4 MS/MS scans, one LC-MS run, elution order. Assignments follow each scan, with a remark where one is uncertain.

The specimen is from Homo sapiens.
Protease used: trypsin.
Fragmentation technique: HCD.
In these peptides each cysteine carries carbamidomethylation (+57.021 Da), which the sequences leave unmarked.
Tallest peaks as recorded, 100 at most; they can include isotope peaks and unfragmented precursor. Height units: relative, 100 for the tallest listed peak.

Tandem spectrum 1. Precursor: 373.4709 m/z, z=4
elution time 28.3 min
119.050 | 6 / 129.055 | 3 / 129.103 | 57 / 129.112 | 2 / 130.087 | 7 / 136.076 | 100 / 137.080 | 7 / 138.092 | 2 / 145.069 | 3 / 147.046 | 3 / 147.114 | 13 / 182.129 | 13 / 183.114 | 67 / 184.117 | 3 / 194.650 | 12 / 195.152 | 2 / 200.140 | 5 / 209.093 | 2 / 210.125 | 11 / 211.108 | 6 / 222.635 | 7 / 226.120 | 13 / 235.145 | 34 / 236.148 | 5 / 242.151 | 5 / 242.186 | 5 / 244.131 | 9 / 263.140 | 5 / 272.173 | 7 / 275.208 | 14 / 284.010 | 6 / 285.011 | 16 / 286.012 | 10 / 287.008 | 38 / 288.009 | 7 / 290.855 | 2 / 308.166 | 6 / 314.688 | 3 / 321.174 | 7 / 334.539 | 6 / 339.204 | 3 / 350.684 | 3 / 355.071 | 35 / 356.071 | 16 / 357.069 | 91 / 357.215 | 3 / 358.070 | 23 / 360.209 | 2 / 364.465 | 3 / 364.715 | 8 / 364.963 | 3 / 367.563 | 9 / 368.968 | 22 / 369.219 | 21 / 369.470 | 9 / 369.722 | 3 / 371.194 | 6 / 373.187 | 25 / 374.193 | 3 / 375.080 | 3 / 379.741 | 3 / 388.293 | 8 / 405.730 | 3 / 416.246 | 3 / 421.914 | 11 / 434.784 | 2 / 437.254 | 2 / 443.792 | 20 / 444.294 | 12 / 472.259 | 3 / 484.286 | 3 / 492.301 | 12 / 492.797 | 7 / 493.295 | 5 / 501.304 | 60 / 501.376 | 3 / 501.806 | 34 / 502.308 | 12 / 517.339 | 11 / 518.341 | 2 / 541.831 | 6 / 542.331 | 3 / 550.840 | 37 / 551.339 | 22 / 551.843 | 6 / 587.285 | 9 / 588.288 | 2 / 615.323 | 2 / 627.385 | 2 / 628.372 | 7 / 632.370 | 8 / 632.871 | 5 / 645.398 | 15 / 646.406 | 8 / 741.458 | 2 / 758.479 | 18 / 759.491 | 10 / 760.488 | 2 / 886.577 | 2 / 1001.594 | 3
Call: QVYVDKLQELKK
Chance of being right: 99%
Mods: none
Elemental formula: C68H115N17O20
Calculated monoisotopic mass: 1489.8504 Da
Fragment ions:
m/z 136.076: immonium Y
m/z 501.304: y8 2+
m/z 129.103: y1-H2O
m/z 550.840: y9 2+
m/z 235.145: internal-VY-CO
m/z 501.806: y8 2+ iso1
m/z 368.968: p-H2O 4+
m/z 551.339: y9 2+ iso1
m/z 369.219: p-NH3 4+
m/z 443.792: y7 2+
m/z 758.479: y6
m/z 645.398: y5
m/z 275.208: y2
m/z 147.114: y1
m/z 194.650: y3 2+
m/z 492.301: y8-H2O 2+
m/z 502.308: y8 2+ iso2
m/z 444.294: y7 2+ iso1
m/z 517.339: y4
m/z 421.914: y10 3+
m/z 210.125: b2-H2O
m/z 369.470: p-NH3 4+ iso1
m/z 244.131: internal-DK
m/z 367.563: y9 3+
m/z 587.285: b5-H2O
m/z 646.406: y5 iso1
m/z 388.293: y3
m/z 632.370: y10 2+
m/z 130.087: y1-NH3
m/z 137.080: immonium Y iso1
m/z 628.372: y5-NH3
m/z 551.843: y9 2+ iso2
m/z 371.194: internal-LQE
m/z 541.831: y9-H2O 2+
m/z 211.108: b2-NH3
m/z 334.539: y8 3+
m/z 236.148: internal-VY-CO iso1
m/z 263.140: internal-VY
m/z 242.151: internal-LQ
m/z 632.871: y10 2+ iso1
m/z 200.140: a2
m/z 242.186: internal-KL
m/z 369.722: p-NH3 4+ iso2
m/z 379.741: y6 2+
m/z 314.688: y5-NH3 2+
m/z 472.259: b4-H2O
m/z 542.331: y9-H2O 2+ iso1
m/z 1001.594: y8
m/z 357.215: internal-DKL
m/z 434.784: y7-H2O 2+
m/z 588.288: b5-H2O iso1
m/z 741.458: y6-NH3
m/z 518.341: y4 iso1
m/z 627.385: y5-H2O
m/z 886.577: y7
m/z 195.152: y3 2+ iso1

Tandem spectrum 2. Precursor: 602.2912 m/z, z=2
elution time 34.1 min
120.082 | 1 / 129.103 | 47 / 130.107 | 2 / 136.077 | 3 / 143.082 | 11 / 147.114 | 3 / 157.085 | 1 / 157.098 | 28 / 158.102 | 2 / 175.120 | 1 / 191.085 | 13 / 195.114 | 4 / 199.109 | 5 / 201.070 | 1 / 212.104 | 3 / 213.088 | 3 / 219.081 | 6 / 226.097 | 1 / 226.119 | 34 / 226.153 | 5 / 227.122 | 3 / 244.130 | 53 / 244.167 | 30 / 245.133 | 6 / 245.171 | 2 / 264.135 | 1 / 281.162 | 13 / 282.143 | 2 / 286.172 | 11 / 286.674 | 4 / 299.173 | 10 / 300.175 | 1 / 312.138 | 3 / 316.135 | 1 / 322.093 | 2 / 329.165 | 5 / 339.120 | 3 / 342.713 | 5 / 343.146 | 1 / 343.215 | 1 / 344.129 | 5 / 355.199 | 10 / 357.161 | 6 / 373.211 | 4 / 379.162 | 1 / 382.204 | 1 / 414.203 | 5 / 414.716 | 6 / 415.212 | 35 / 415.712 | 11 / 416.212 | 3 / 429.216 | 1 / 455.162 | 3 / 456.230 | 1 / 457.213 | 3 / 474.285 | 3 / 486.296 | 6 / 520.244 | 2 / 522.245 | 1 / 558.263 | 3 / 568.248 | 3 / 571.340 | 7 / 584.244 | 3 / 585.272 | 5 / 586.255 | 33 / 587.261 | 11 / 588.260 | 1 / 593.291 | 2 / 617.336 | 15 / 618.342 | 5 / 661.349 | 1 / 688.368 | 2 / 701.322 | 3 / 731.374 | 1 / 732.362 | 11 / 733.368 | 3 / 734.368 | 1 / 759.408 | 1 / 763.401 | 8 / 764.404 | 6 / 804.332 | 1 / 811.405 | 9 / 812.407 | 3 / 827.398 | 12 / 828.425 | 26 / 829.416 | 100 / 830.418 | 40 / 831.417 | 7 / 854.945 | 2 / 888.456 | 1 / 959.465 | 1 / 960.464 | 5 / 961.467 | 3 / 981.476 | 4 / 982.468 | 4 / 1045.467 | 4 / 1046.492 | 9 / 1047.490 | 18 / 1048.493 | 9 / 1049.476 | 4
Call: GVSMPN[Deamidated]MLEPK
Chance of being right: 99%
Mods: deamidation on N6
Elemental formula: C51H86N12O17S2
Calculated monoisotopic mass: 1202.5675 Da
Fragment ions:
m/z 829.416: y7
m/z 244.130: b3
m/z 129.103: a2
m/z 830.418: y7 iso1
m/z 415.212: y7 2+
m/z 226.119: b3-H2O
m/z 586.255: internal-PN[Deamidated]MLE
m/z 244.167: y2
m/z 157.098: b2
m/z 1047.490: y9
m/z 617.336: y5
m/z 191.085: internal-SM-CO
m/z 415.712: y7 2+ iso1
m/z 732.362: y6
m/z 587.261: internal-PN[Deamidated]MLE iso1
m/z 355.199: y3-H2O
m/z 1048.493: y9 iso1
m/z 811.405: y7-H2O
m/z 831.417: y7 iso2
m/z 245.133: internal-ML
m/z 357.161: b4-H2O
m/z 486.296: y4
m/z 219.081: internal-SM
m/z 960.464: y8
m/z 618.342: y5 iso1
m/z 344.129: internal-MPN[Deamidated]
m/z 373.211: y3
m/z 147.114: y1
m/z 812.407: y7-H2O iso1
m/z 733.368: y6 iso1
m/z 213.088: internal-PN[Deamidated]
m/z 227.122: b3-H2O iso1
m/z 416.212: y7 2+ iso2
m/z 457.213: internal-PN[Deamidated]ML
m/z 961.467: y8 iso1
m/z 245.171: y2 iso1
m/z 130.107: a2 iso1
m/z 593.291: p-H2O 2+
m/z 158.102: b2 iso1
m/z 201.070: internal-SM-H2O
m/z 588.260: internal-PN[Deamidated]MLE iso2
m/z 734.368: y6 iso2
m/z 316.135: internal-SMP

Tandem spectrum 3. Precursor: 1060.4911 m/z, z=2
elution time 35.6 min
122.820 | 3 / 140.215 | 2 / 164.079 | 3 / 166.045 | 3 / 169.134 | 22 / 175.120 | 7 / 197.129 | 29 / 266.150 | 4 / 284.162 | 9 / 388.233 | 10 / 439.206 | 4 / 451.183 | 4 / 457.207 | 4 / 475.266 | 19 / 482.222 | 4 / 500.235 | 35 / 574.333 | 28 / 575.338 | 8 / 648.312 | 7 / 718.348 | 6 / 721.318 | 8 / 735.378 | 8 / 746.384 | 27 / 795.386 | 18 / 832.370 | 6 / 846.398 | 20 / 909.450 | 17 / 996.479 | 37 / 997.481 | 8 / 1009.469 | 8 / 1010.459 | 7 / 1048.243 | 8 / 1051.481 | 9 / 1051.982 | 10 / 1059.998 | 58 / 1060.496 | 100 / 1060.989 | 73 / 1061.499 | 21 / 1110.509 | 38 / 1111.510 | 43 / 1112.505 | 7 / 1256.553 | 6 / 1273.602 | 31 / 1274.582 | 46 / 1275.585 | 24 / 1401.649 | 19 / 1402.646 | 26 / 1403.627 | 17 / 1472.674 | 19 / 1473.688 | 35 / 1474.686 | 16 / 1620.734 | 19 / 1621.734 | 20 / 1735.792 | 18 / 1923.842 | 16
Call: PVSTDFAQYN[Deamidated]SYGDVSGGVR
Chance of being right: 70%
Lower-ranked matches: PVSTDFAQYNSYGDVSGGVR as its M+1 isotope 20%
Fragment ions for the leading candidate:
m/z 1274.582: y12
m/z 1111.510: y11
m/z 996.479: y10
m/z 500.235: b5
m/z 1473.688: y14
m/z 197.129: b2
m/z 574.333: y6
m/z 746.384: y8
m/z 1402.646: y13
m/z 1275.585: y12 iso1
m/z 169.134: a2
m/z 846.398: b8
m/z 1621.734: y15 iso1
m/z 1620.734: y15
m/z 475.266: y5
m/z 1735.792: y16
m/z 909.450: y9
m/z 1474.686: y14 iso1
m/z 1923.842: y18
m/z 1051.982: p-H2O 2+ iso1
m/z 388.233: y4
m/z 1051.481: p-H2O 2+
m/z 284.162: b3
m/z 997.481: y10 iso1
m/z 1009.469: b9
m/z 575.338: y6 iso1
m/z 175.120: y1
m/z 1112.505: y11 iso1
m/z 1256.553: y12-H2O
m/z 718.348: b7
m/z 482.222: b5-H2O
m/z 451.183: internal-STDF
m/z 266.150: b3-H2O

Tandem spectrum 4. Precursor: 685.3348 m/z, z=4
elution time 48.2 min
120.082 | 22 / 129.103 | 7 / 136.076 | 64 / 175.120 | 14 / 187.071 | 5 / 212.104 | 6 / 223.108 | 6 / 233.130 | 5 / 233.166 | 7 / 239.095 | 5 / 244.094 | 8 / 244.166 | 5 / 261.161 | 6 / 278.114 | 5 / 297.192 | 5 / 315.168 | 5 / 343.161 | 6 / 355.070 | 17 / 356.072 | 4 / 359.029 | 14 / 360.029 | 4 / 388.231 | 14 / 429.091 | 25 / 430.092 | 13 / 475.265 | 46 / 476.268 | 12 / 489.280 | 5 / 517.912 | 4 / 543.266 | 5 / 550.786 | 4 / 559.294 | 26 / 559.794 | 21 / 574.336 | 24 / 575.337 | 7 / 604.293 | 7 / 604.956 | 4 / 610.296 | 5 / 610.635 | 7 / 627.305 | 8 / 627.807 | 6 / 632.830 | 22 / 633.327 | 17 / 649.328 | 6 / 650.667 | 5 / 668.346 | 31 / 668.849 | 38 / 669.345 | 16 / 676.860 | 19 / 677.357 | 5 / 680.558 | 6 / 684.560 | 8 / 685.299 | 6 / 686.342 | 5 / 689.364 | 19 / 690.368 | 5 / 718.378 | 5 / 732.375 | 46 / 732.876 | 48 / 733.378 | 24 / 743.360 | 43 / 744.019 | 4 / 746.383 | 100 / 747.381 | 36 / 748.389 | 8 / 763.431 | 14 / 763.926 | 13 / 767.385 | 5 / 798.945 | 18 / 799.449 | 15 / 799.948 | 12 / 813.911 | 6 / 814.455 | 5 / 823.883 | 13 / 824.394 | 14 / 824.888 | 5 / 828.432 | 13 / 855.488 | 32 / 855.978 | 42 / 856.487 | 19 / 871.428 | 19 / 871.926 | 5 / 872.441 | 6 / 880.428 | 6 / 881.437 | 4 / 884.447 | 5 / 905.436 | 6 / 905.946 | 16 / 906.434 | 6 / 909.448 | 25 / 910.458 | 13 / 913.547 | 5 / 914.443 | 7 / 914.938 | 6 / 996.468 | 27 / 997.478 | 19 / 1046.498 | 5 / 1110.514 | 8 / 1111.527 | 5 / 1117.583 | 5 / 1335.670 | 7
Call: [Acetyl]-NGLHRPVSTDFAQYNSYGDVSGGVR
Chance of being right: 90%
Mods: acetylation on the N-terminus
Elemental formula: C118H176N36O40
Calculated monoisotopic mass: 2737.2845 Da
Fragment ions:
m/z 746.383: y8
m/z 136.076: immonium Y
m/z 475.265: y5
m/z 747.381: y8 iso1
m/z 996.468: y10
m/z 909.448: y9
m/z 574.336: y6
m/z 120.082: immonium F
m/z 689.364: y7
m/z 997.478: y10 iso1
m/z 175.120: y1
m/z 388.231: y4
m/z 910.458: y9 iso1
m/z 476.268: y5 iso1
m/z 748.389: y8 iso2
m/z 1110.514: y11
m/z 575.337: y6 iso1
m/z 610.635: b16 3+
m/z 906.434: b16-H2O 2+
m/z 1111.527: y11 iso1
m/z 690.368: y7 iso1